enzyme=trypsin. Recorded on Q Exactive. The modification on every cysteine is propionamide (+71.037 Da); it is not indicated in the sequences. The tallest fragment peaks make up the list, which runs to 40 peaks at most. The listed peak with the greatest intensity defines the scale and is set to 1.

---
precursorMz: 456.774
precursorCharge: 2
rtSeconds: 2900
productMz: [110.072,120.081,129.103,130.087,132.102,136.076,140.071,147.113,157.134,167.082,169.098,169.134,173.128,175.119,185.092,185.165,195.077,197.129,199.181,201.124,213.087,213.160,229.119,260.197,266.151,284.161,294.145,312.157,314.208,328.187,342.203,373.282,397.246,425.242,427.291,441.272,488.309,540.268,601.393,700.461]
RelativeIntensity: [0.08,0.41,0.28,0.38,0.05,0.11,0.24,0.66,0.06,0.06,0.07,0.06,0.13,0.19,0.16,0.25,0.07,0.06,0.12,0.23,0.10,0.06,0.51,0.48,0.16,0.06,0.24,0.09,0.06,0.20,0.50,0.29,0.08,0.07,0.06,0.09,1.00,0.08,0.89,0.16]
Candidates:
- (pyro)-QTVIDLIK (near certain)
Chemical formula: C42H73N9O13
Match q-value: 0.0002
Neutral mass: 911.533 Da
Order taken from the database: Q1-T2
Fragment annotation:
- 147.113: y1
- 260.197: y2
- 373.282: y3
- 488.309: y4
- 601.393: y5
- 700.461: y6
- 213.087: b2
- 312.157: b3
- 425.242: b4
- 540.268: b5
- 129.103: y1-H2O
- 130.087: y1-NH3
- 195.077: b2-H2O
- 294.145: b3-H2O
- 185.092: a2
- 284.161: a3
- 397.246: a4
- 173.128: int(TV-CO)
- 185.165: int(VI-CO)
- 201.124: int(TV)
- 213.160: int(VI)
- 229.119: int(ID)
- 314.208: int(TVI)
- 328.187: int(VID)
- 342.203: int(IDL)
- 441.272: int(VIDL)